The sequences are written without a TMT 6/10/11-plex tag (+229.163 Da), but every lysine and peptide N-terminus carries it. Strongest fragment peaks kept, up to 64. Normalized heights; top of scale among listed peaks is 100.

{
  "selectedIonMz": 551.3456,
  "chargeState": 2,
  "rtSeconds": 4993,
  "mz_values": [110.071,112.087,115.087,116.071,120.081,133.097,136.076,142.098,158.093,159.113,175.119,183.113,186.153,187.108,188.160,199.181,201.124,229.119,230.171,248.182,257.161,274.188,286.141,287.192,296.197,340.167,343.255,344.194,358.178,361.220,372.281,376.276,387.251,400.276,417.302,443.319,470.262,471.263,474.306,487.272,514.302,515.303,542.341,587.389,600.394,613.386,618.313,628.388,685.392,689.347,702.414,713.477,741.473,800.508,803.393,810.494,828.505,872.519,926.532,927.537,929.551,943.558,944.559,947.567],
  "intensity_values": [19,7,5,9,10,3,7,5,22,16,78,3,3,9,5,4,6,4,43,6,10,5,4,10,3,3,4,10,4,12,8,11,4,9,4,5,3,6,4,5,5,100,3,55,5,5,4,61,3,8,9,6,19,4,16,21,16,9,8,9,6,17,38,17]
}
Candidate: GLDLISVR - 99%
Monoisotopic mass: 1100.6756 Da; Precursor error: +0.9 ppm; Explained intensity: 67%; Backbone bonds with an ion: 7 of 7; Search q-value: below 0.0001; Protein match: Probable ATP-dependent RNA helicase DDX59 (DDX59, Q5T1V6); Organism: Homo sapiens; Neutral mass: 1100.677 Da
Interpreted peaks: R-NH3 immonium 112.087, y1-NH3 158.093, internal SV-CO 159.113, y1 175.119, internal IS-H2O 183.113, internal SV 187.108, internal IS 201.124, internal LD 229.119, whole tag 230.171, y2-NH3 257.161, y2 274.188, b1 287.192, y3-NH3 344.194, y3 361.220, a2 372.281, b2 400.276, y4 474.306, b3 515.303, p-H2O++ 542.341, y5 587.389, a4 600.394, b4 628.388, y6-NH3 685.392, y6 702.414, a5 713.477, b5 741.473, a6 800.508, b6-H2O 810.494, b6 828.505

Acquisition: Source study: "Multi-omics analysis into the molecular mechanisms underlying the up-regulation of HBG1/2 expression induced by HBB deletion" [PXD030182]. Source species: Homo sapiens. Peptides were produced with trypsin as the protease. The peptide ions were fragmented by HCD; the mass spectrometer was LTQ Orbitrap.